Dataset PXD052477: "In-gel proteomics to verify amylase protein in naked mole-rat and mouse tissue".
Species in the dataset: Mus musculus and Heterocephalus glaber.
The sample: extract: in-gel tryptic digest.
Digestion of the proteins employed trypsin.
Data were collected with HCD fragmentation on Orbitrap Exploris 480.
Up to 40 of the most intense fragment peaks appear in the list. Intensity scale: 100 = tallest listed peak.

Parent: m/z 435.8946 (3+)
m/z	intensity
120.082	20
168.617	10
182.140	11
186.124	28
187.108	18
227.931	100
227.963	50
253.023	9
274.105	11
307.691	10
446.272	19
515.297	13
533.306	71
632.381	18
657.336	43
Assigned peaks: y4+ = 446.272, y5+ +S = 533.306, y6+ +V = 632.381, b3+ +SAD = 274.105, y3-H2O++ = 186.124, y5-H2O+ = 515.297
Candidates, best first:
1. SADVDSVVSGTLR (0.90)
Calculated mass: 1304.6572 Da | Precursor mass error: +3.6 ppm | Intensity explained: 37%